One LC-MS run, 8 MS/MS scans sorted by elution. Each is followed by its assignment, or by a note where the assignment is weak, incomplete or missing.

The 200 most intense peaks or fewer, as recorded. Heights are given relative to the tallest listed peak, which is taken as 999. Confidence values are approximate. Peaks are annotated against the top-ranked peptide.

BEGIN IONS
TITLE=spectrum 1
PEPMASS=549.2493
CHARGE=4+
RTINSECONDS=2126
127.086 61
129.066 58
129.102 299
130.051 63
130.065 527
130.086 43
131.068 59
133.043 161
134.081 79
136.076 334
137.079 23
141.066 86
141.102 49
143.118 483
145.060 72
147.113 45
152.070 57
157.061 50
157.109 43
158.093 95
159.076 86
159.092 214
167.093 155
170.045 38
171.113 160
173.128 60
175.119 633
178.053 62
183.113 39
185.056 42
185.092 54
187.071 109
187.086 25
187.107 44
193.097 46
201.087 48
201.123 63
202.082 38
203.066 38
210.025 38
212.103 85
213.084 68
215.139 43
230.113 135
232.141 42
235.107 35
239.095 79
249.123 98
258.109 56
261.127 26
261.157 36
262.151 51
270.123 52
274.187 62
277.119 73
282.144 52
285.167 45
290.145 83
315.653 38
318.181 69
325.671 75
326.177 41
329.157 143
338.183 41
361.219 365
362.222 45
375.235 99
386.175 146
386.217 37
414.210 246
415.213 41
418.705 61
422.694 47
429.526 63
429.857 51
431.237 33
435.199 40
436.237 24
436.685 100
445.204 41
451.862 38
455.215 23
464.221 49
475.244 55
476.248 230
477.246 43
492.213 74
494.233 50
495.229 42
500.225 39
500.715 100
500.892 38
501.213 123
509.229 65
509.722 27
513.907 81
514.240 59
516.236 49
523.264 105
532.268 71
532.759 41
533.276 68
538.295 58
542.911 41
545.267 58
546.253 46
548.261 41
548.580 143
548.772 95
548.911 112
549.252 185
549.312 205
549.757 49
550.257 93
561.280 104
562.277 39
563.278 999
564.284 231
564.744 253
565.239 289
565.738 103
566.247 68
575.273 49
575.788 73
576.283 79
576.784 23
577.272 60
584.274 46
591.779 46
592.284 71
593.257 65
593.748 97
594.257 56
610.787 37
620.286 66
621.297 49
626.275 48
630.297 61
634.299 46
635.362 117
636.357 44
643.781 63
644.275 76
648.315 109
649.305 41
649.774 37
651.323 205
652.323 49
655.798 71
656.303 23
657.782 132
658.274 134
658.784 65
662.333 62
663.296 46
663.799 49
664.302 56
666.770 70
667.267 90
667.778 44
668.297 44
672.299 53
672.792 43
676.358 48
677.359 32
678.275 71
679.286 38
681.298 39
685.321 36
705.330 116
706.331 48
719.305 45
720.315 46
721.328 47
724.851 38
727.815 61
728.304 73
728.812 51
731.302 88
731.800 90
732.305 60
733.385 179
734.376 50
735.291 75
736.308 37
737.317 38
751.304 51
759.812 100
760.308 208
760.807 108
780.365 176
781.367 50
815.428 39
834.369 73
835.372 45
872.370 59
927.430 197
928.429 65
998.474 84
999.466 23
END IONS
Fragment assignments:
mz,ion
175.119,y1 +R
274.187,y2 +V
361.219,y3 +S
476.248,y4 +D
563.278,y5 +S
282.144,y5^2+
676.358,y6 +L
733.385,y7 +G
329.157,b3 +RGD
872.370,b7
436.685,b7^2+
500.715,b8^2+ +Q
564.744,b9^2+ +Q
657.782,b10^2+ +W
731.302,b11^2+ +M(ox)
759.812,b12^2+ +G
157.109,y1-H2O
158.093,y1-NH3
230.113,y4-NH3^2+
545.267,y5-H2O
546.253,y5-NH3
751.304,b12-NH3^2+
549.252,p^4+
136.076,imm Y
159.092,imm W
137.079,imm Y iso1
362.222,y3 iso1
501.213,b8^2+ iso1
564.284,y5 iso1
677.359,y6 iso1
731.800,b11^2+ iso1
732.305,b11^2+ iso2
Top candidate: RGDYADH(cam)QQWM(ox)GLSDSVR
Conf.: 60%
Other contenders: (cam)-RGDYADHQQWM(ox)GLSDSVR 10%

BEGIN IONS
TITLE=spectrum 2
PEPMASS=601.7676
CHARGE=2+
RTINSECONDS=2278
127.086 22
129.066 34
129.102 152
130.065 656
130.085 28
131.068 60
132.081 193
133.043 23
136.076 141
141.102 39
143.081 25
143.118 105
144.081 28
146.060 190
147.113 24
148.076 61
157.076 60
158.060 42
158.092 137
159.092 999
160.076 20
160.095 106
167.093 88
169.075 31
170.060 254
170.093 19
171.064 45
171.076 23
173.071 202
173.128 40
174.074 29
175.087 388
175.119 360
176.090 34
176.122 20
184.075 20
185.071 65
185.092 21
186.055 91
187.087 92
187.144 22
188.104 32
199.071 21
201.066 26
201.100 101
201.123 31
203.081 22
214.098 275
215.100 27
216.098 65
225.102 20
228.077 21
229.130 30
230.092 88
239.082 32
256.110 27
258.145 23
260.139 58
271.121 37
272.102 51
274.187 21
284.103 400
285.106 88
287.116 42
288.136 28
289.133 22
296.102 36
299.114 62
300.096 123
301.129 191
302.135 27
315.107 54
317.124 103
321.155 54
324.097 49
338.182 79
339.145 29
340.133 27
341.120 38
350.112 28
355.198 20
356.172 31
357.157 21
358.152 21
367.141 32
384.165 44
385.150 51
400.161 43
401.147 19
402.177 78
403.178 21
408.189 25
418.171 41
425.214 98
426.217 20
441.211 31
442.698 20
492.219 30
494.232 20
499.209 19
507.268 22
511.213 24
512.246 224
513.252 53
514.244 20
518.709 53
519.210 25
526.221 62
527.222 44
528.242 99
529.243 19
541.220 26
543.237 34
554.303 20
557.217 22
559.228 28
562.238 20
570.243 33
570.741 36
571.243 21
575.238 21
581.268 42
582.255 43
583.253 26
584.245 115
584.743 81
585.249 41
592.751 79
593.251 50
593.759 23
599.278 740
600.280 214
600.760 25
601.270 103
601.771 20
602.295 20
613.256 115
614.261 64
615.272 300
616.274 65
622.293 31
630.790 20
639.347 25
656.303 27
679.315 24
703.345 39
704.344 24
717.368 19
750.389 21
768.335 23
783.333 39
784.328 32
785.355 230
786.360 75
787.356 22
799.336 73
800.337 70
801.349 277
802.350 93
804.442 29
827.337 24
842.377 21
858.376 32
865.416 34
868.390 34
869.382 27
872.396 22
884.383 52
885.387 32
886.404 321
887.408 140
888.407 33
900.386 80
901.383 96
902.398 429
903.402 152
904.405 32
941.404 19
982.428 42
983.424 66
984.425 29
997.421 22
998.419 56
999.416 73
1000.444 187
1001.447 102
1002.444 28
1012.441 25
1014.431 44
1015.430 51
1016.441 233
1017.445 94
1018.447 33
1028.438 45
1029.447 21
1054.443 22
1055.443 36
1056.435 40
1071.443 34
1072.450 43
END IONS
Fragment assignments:
mz,ion
175.119,y1 +R
338.182,y2 +Y
425.214,y3 +S
512.246,y4 +S
599.278,y5 +S
801.349,y6 +W(ox)
902.398,y7 +T
1016.441,y8 +N
301.129,b2 +WN
402.177,b3 +T
158.092,y1-NH3
321.155,y2-NH3
408.189,y3-NH3
494.232,y4-H2O
581.268,y5-H2O
582.255,y5-NH3
884.383,y7-H2O
442.698,y7-H2O^2+
999.416,y8-NH3
284.103,b2-NH3
384.165,b3-H2O
385.150,b3-NH3
188.104,int NT-CO
216.098,int NT
400.161,int NTW(ox)-H2O
418.171,int NTW(ox)
136.076,imm Y
159.092,imm W
160.095,imm W iso1
176.122,y1 iso1
285.106,b2-NH3 iso1
302.135,b2 iso1
403.178,b3 iso1
426.217,y3 iso1
513.252,y4 iso1
583.253,y5-NH3 iso1
600.280,y5 iso1
802.350,y6 iso1
885.387,y7-H2O iso1
903.402,y7 iso1
904.405,y7 iso2
1017.445,y8 iso1
1018.447,y8 iso2
Top candidate: WNTW(ox)SSSYR
Conf.: 75%

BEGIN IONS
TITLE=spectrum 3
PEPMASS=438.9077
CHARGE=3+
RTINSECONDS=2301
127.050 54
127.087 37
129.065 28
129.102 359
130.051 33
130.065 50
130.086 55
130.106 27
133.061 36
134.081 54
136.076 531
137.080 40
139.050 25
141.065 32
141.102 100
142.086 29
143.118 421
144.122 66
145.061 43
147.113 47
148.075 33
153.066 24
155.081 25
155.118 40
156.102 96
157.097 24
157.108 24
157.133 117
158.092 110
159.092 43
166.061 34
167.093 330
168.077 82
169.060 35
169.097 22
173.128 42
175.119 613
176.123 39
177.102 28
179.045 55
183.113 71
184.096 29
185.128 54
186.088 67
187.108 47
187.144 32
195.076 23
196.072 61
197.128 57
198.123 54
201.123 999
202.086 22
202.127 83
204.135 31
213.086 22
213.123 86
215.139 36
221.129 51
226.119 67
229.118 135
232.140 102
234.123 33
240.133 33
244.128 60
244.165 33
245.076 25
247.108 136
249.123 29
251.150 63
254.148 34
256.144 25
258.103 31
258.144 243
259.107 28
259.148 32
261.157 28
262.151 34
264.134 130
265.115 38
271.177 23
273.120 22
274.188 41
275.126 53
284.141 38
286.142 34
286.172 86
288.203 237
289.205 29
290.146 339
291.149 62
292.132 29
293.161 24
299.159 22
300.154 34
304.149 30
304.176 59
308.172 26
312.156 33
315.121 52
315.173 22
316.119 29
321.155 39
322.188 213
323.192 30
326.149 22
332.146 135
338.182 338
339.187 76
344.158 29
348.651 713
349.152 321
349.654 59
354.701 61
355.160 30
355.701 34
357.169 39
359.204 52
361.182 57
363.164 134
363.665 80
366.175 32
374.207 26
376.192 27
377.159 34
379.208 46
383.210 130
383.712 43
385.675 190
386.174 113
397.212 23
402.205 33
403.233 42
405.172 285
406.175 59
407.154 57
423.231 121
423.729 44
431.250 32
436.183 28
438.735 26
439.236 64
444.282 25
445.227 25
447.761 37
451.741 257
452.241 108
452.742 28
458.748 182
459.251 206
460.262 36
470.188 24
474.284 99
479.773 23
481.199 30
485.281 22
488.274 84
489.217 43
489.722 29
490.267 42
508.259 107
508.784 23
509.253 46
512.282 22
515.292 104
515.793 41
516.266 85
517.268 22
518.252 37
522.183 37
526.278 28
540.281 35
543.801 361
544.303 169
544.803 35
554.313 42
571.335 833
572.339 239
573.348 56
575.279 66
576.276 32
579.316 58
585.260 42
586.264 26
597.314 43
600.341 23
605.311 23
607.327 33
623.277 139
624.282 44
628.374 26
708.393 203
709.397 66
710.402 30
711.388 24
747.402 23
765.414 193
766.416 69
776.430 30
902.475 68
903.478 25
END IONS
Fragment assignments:
mz,ion
175.119,y1 +R
288.203,y2 +I
474.284,y3 +W
571.335,y4 +P
286.172,y4^2+
765.414,y5 +H(cam)
383.210,y5^2+
902.475,y6 +H
451.741,y6^2+
543.801,y8^2+ +AI
600.341,y9^2+ +I
229.118,b2 +DI
300.154,b3 +A
157.108,y1-H2O
158.092,y1-NH3
271.177,y2-NH3
554.313,y4-NH3
201.123,a2
322.188,int AIH
445.227,int IHH(cam)
516.266,int AIHH(cam)
159.092,imm W
176.123,y1 iso1
202.127,a2 iso1
289.205,y2 iso1
323.192,int AIH iso1
383.712,y5^2+ iso1
452.241,y6^2+ iso1
452.742,y6^2+ iso2
517.268,int AIHH(cam) iso1
544.303,y8^2+ iso1
544.803,y8^2+ iso2
572.339,y4 iso1
573.348,y4 iso2
766.416,y5 iso1
903.478,y6 iso1
Top candidate: DIAIHH(cam)PWIR
Conf.: 40%
Other contenders: DIAIH(cam)HPWIR 35%

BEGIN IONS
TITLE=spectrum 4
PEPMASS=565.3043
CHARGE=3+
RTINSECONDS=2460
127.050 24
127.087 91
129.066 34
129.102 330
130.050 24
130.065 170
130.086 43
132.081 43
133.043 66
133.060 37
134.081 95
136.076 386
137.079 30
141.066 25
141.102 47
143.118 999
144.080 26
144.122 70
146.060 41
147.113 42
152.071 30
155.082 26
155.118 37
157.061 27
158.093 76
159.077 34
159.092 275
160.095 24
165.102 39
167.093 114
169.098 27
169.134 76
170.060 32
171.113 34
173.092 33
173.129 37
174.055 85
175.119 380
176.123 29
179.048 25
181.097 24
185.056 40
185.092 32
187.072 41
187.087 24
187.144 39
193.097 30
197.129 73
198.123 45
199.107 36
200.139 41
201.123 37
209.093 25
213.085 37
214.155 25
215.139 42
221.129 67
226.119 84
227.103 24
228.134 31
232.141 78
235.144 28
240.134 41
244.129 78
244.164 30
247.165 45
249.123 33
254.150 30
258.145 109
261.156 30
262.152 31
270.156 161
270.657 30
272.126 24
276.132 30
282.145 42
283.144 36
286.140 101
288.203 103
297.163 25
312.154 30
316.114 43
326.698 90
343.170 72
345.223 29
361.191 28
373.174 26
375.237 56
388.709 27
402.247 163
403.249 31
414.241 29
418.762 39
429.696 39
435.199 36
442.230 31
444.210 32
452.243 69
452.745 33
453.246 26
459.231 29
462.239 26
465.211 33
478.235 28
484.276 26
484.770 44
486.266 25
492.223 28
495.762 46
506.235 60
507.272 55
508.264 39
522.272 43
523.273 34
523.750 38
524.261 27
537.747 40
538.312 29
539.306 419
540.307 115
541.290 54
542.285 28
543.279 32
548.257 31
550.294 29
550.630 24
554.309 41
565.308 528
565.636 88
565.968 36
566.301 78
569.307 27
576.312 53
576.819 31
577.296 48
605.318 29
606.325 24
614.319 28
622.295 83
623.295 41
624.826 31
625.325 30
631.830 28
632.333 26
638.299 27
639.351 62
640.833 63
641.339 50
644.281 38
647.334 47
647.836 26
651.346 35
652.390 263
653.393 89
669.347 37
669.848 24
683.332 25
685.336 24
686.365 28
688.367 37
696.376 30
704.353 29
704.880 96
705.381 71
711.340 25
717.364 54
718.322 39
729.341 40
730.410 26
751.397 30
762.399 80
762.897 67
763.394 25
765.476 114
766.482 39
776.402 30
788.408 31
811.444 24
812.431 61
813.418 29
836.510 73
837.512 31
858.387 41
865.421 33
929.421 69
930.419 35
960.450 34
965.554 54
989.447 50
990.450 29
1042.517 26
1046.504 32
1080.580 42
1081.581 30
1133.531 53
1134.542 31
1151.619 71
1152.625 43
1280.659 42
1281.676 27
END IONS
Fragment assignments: no assignments
Top candidate: no confident match

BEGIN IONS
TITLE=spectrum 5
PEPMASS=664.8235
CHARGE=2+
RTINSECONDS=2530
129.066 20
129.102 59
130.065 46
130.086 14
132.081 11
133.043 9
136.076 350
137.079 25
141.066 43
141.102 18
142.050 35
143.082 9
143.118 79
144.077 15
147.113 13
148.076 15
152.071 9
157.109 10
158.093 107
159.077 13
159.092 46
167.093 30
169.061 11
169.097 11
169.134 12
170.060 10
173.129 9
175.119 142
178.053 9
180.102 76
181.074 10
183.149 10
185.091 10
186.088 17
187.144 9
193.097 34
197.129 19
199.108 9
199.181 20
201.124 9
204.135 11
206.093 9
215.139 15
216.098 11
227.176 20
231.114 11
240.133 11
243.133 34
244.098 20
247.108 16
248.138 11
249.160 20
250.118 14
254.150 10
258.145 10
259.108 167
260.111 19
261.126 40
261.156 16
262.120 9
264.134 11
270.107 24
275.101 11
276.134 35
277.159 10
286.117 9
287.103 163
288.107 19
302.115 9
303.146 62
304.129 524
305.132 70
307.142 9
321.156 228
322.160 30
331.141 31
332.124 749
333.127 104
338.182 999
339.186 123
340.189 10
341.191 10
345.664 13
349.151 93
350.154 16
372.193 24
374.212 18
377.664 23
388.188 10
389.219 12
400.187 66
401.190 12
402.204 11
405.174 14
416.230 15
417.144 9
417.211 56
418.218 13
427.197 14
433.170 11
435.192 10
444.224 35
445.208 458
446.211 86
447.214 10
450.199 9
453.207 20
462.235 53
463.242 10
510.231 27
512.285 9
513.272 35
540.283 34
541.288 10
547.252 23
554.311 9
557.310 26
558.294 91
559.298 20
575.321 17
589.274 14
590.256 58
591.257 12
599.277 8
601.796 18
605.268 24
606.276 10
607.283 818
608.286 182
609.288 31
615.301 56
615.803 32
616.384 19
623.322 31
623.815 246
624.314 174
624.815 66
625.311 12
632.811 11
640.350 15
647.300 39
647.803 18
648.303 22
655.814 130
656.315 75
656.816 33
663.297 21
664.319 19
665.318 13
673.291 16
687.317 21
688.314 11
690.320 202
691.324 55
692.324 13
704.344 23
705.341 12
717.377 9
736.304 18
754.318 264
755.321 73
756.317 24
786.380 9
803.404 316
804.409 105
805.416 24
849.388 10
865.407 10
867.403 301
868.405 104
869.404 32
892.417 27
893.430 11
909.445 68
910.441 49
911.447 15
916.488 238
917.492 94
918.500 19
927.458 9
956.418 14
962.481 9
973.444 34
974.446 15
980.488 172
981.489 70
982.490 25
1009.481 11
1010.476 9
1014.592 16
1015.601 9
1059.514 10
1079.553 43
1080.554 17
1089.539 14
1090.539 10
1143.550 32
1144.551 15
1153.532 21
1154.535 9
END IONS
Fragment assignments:
mz,ion
175.119,y1 +R
338.182,y2 +Y
453.207,y3 +D
510.231,y4 +G
607.283,y5 +P
754.318,y6 +M(ox)
377.664,y6^2+
867.403,y7 +L
980.488,y8 +L
1143.550,y9 +Y
186.088,b1 +(cam)-Q
349.151,b2 +Y
462.235,b3 +L
575.321,b4 +L
157.109,y1-H2O
589.274,y5-H2O
590.256,y5-NH3
690.320,y6-CH4SO
736.304,y6-H2O
345.664,y6-CH4SO^2+
803.404,y7-CH4SO
849.388,y7-H2O
916.488,y8-CH4SO
962.481,y8-H2O
1079.553,y9-CH4SO
331.141,b2-H2O
332.124,b2-NH3
444.224,b3-H2O
445.208,b3-NH3
557.310,b4-H2O
558.294,b4-NH3
704.344,b5-H2O
927.458,b8-CH4SO
973.444,b8-H2O
158.093,a1
321.156,a2
655.814,p-H2O^2+
199.181,int LL-CO
227.176,int LL
261.126,int LM(ox)
270.107,int PGD
302.115,int M(ox)PG
374.212,int LLM(ox)
417.144,int M(ox)PGD
433.170,int PGDY
136.076,imm Y
137.079,imm Y iso1
322.160,a2 iso1
333.127,b2-NH3 iso1
339.186,y2 iso1
340.189,y2 iso2
350.154,b2 iso1
446.211,b3-NH3 iso1
447.214,b3-NH3 iso2
463.242,b3 iso1
559.298,b4-NH3 iso1
591.257,y5-NH3 iso1
608.286,y5 iso1
609.288,y5 iso2
656.315,p-H2O^2+ iso1
656.816,p-H2O^2+ iso2
691.324,y6-CH4SO iso1
692.324,y6-CH4SO iso2
705.341,b5-H2O iso1
755.321,y6 iso1
804.409,y7-CH4SO iso1
805.416,y7-CH4SO iso2
868.405,y7 iso1
869.404,y7 iso2
917.492,y8-CH4SO iso1
918.500,y8-CH4SO iso2
974.446,b8-H2O iso1
981.489,y8 iso1
982.490,y8 iso2
1080.554,y9-CH4SO iso1
1144.551,y9 iso1
Top candidate: (cam)-QYLLM(ox)PGDYR
Conf.: 50%

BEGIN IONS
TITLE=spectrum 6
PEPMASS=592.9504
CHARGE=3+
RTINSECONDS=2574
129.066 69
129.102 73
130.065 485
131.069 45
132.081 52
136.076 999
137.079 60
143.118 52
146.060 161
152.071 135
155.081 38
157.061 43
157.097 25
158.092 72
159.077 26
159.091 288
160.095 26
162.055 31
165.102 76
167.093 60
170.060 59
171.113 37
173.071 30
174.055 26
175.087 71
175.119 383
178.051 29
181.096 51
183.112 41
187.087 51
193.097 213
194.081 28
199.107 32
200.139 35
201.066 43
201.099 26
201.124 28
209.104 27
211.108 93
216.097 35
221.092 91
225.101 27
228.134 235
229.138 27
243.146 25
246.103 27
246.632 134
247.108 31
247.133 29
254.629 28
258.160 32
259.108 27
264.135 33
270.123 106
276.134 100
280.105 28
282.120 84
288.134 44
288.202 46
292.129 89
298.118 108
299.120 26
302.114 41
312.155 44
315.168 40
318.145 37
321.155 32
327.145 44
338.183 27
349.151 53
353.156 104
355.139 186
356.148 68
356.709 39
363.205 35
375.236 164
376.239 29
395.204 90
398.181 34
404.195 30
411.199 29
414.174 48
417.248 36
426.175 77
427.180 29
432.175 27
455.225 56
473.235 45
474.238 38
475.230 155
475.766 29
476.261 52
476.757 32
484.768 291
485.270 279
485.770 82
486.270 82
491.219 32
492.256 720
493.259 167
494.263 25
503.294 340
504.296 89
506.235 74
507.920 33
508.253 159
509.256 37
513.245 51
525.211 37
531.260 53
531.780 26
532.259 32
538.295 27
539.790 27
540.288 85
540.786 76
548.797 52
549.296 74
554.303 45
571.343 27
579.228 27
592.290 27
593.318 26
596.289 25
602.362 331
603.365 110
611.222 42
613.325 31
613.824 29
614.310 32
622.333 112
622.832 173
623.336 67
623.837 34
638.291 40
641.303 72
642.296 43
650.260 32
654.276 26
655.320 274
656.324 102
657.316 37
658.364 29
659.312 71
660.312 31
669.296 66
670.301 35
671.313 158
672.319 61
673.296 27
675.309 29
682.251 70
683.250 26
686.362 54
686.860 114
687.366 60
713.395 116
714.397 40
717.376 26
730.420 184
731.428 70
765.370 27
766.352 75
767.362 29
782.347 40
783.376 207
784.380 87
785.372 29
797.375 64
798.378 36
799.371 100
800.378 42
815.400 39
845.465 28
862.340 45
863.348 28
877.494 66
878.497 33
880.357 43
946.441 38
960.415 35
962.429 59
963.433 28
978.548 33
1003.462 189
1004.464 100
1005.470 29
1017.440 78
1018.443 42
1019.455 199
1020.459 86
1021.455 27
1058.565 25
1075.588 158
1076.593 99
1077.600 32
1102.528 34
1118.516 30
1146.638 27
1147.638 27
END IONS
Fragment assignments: no assignments
Top candidate: no confident match

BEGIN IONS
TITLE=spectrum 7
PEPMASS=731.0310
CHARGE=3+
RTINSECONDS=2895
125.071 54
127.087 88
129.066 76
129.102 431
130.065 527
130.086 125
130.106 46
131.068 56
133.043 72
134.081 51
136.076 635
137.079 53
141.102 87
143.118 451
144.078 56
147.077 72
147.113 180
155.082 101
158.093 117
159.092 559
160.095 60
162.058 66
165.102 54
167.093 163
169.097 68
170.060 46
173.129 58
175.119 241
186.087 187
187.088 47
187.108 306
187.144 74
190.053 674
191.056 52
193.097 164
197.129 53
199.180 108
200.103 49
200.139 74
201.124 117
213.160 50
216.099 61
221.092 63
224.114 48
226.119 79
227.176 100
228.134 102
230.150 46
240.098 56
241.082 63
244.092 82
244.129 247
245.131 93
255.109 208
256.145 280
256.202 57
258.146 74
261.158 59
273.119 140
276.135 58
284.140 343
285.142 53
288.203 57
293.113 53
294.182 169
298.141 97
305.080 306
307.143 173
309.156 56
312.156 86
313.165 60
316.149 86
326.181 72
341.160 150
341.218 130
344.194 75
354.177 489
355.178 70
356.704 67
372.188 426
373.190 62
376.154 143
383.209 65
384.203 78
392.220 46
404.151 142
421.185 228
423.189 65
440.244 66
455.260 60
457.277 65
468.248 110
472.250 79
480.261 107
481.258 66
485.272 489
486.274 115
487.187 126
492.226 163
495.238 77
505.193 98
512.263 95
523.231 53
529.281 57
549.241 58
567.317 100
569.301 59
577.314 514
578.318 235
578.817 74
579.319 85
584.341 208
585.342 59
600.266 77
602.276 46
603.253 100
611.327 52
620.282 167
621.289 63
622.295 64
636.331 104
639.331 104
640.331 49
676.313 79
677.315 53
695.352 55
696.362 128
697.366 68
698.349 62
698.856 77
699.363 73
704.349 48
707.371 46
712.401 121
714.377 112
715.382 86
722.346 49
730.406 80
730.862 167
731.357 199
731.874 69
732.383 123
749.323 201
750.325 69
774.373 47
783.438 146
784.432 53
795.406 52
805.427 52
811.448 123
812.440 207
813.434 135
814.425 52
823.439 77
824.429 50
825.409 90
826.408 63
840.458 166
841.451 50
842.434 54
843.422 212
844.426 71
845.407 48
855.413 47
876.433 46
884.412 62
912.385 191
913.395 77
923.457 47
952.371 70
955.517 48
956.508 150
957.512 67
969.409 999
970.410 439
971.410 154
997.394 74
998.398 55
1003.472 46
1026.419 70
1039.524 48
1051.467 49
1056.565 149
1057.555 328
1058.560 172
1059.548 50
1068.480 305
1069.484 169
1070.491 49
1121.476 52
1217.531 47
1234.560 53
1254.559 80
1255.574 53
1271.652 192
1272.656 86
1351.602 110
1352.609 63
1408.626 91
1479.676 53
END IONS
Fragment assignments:
mz,ion
147.113,y1 +K
307.143,y2 +C(cam)
421.185,y3 +N
492.226,y4 +A
620.282,y5 +Q
749.323,y6 +E
912.385,y7 +Y
969.409,y8 +G
1068.480,y9 +V
1254.559,y10 +W
1351.602,y11 +P
676.313,y11^2+
1408.626,y12 +G
1479.676,y13 +A
129.066,b1 +(cam)-A
186.087,b2 +G
273.119,b3 +S
372.188,b4 +V
485.272,b5 +L
584.341,b6 +V
712.401,b7 +Q
783.438,b8 +A
840.458,b9 +G
129.102,y1-H2O
130.086,y1-NH3
603.253,y5-NH3
255.109,b3-H2O
354.177,b4-H2O
823.439,b9-NH3
158.093,a2
344.194,a4
457.277,a5
127.087,int GP-CO
155.082,int GP
169.097,int SV-H2O
187.108,int SV
193.097,int GY-CO
200.103,int QA
200.139,int VQ-CO
213.160,int VL
221.092,int GY
226.119,int AGP
228.134,int VQ
244.129,int GSV
256.145,int PW-CO
284.140,int PW
293.113,int YE
341.160,int GPW
341.218,int LVQ
383.209,int PWV
133.043,imm C(cam)
136.076,imm Y
159.092,imm W
130.106,y1-H2O iso1
137.079,imm Y iso1
160.095,imm W iso1
245.131,int GSV iso1
285.142,int PW iso1
355.178,b4-H2O iso1
373.190,b4 iso1
486.274,b5 iso1
585.342,b6 iso1
621.289,y5 iso1
750.325,y6 iso1
913.395,y7 iso1
970.410,y8 iso1
971.410,y8 iso2
1069.484,y9 iso1
1070.491,y9 iso2
1352.609,y11 iso1
Top candidate: (cam)-AGSVLVQAGPWVGYEQANC(cam)K
Conf.: 85%

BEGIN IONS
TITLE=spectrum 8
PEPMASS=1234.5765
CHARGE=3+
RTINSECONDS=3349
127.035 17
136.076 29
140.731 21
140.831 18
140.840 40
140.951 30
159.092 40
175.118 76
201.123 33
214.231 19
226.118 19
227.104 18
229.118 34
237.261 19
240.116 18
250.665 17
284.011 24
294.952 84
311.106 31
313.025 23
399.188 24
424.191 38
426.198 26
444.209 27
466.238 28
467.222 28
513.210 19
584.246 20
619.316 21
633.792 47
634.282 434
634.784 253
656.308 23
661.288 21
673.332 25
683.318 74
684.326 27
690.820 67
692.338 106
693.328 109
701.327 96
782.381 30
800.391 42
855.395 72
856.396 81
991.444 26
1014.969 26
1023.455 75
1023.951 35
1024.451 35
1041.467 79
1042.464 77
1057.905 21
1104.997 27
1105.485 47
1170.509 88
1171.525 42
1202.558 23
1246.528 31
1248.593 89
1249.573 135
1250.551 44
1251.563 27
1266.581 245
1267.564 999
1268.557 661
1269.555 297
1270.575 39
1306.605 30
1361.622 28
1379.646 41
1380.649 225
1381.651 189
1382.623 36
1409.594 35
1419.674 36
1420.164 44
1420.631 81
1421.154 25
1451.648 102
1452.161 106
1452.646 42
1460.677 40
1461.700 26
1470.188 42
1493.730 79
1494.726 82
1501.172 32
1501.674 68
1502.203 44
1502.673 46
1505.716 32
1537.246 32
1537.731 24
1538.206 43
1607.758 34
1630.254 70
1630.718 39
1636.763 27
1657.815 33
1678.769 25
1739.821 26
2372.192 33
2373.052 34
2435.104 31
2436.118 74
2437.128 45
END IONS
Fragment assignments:
mz,ion
175.118,y1 +R
466.238,y3 +YQ
692.338,y5 +PE
855.395,y6 +Y
1041.467,y8 +GE
1170.509,y9 +Q(deam)
1267.564,y10 +P
634.282,y10^2+
1380.649,y11 +L
690.820,y11^2+
1493.730,y12 +I
1451.648,y23^2+
1501.172,y24^2+ +V
229.118,b2 +VE
444.209,b5 +GGT
701.327,b7 +WA
800.391,b8 +V
1248.593,b11 +YER
673.332,b12^2+ +P
1460.677,b13 +N(deam)
1607.758,b14 +F
1678.769,b15 +A
1023.455,b18^2+ +GYM(ox)
1104.997,b19^2+ +Y
2435.104,b21 +IL
1266.581,b22^2+ +P
1249.573,y10-H2O
1250.551,y10-NH3
1739.821,y14-CH4SO
2436.118,y20-H2O
1361.622,y22-NH3^2+
426.198,b5-H2O
683.318,b7-H2O
782.381,b8-H2O
201.123,a2
227.104,int PQ(deam)
311.106,int YM(ox)
424.191,int M(ox)YI
136.076,imm Y
159.092,imm W
634.784,y10^2+ iso1
684.326,b7-H2O iso1
1023.951,b18^2+ iso1
1024.451,b18^2+ iso2
1042.464,y8 iso1
1251.563,y10-NH3 iso1
1268.557,y10 iso1
1269.555,y10 iso2
1381.651,y11 iso1
1452.161,y23^2+ iso1
1494.726,y12 iso1
1501.674,y24^2+ iso1
2437.128,y20-H2O iso1
Top candidate: VEGGTWAVYERPN(deam)FAGYM(ox)YILPQ(deam)GEYPEYQR
Conf.: 95%

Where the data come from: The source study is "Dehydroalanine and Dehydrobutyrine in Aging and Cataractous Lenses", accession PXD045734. The analysed material came from Homo sapiens. Conditions of this sample: material: lens fiber cells; extract: urea-insoluble fraction; lens region: inner nucleus. Cleaved with trypsin. Spectra from Q Exactive, fragmentation method HCD.